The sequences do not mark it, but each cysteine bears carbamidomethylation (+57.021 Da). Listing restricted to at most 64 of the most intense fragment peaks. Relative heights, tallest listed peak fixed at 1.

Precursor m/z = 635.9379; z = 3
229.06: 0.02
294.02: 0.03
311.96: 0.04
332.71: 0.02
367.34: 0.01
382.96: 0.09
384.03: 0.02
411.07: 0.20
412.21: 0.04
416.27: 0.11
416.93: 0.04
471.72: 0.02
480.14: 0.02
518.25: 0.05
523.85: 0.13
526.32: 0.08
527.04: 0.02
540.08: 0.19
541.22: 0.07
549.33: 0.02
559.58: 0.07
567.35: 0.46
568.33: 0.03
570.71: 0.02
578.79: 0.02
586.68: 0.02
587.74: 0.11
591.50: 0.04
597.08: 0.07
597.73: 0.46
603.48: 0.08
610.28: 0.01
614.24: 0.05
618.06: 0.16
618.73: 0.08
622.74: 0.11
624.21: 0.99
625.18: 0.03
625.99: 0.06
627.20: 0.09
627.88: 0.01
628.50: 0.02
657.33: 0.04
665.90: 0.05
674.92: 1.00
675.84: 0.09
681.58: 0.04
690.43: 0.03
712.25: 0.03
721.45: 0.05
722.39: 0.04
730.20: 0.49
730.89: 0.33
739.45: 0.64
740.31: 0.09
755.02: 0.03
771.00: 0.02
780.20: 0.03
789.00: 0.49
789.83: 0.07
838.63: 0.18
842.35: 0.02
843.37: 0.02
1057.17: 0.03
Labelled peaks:
ion	m/z
y5²⁺	332.71
y6²⁺ +S[Phospho]	416.27
y8²⁺ +SQ	523.85
y11²⁺ +SQS	674.92
y12²⁺ +E	739.45
y13²⁺ +V	789.00
y13³⁺	526.32
y14²⁺ +V	838.63
y9-H3PO4²⁺	518.25
y11-H3PO4²⁺	625.99
y12-H3PO4²⁺	690.43
b6-H2O	627.20
b8-H2O	842.35
y4 or y9²⁺	567.35
y10-NH3²⁺ or y10-H2O²⁺	622.74
Proposed sequence: ETVVESQSSQS[Phospho]PS[Phospho]PKR, good, 95%
Mods: phosphorylation on S11 and phosphorylation on S13
Molecular formula: C71H122N22O35P2
Error: +0.0 ppm
Share of listed intensity explained: 43%
Cleavages seen: 7 of 15
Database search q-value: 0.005
Precursor neutral mass: 1904.792 Da
Order taken from the database: E1-T2, S6-S8, S9-Q10, P12-R16

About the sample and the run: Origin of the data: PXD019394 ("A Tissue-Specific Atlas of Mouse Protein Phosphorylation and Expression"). Derived from Mus musculus. The sample: run type: fraction series; material: testis; extract: phosphopeptides, SCX-IMAC enrichment; fraction: 5. Digestion of the proteins employed trypsin. Setup: LTQ Orbitrap, CID. Low-resolution MS/MS; allow 0.5 m/z on fragment masses.